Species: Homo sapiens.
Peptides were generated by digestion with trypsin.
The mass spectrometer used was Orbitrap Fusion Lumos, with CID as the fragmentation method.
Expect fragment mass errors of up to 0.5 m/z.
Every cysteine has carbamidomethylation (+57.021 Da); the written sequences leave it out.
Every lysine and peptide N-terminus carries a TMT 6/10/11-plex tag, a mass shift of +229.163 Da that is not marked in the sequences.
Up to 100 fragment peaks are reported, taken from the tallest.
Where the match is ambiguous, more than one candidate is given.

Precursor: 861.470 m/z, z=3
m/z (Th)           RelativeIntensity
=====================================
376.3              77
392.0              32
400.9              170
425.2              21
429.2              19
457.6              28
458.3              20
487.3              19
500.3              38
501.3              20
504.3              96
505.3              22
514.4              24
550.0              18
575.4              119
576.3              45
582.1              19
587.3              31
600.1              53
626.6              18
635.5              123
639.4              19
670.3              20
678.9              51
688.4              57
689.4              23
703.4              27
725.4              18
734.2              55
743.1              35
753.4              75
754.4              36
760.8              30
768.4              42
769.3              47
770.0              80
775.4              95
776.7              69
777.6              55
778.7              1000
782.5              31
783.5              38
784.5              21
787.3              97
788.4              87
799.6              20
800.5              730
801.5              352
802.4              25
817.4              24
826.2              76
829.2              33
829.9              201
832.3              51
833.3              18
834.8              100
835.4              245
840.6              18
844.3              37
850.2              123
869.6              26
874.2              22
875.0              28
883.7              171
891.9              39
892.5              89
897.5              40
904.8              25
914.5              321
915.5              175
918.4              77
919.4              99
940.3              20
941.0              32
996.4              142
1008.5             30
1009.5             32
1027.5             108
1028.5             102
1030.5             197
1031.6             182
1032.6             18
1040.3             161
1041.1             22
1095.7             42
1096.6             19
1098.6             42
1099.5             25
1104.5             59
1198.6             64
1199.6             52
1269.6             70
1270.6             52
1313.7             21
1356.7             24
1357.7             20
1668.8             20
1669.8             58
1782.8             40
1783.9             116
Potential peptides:
1. QAASTSGPTPAASQALNPQAQK (99%)
Elemental formula: C104[13C]8H186N30[15N]2O37; Theoretical neutral mass: 2581.3866 Da; Explained intensity: 61%; Backbone bonds with an ion: 18 of 21; Species: Homo sapiens; Stretches of unproven order: Q1-A2, P8-T9, P10-A11
Peaks accounted for: {"y1": 376.3, "y2": 504.3, "y3": 575.4, "y4": 703.4, "y5": 800.5, "y5^2": 400.9, "y6": 914.5, "y7": 1027.5, "y7^2": 514.4, "y8": 1098.6, "y10": 1313.7, "b2": 429.2, "b3": 500.3, "b4": 587.3, "b5": 688.4, "b6": 775.4, "b7": 832.3, "b9": 1030.5, "b11": 1198.6, "b12": 1269.6, "b12^2": 635.5, "b13": 1356.7, "b13^2": 678.9, "b14^2": 743.1, "b15^2": 778.7, "b16": 1668.8, "b16^2": 835.4, "b17": 1782.8, "b20^2": 1040.3, "y5-18": 782.5, "y5-17": 783.5, "y6-17": 897.5, "y2 M+1": 505.3, "y3 M+1": 576.3, "b5 M+1": 689.4, "y5-17 M+1": 784.5, "y5 M+1": 801.5, "b7 M+1": 833.3, "y6 M+1": 915.5, "b11 M+1": 1199.6, "b12 M+1": 1270.6, "b13 M+1": 1357.7}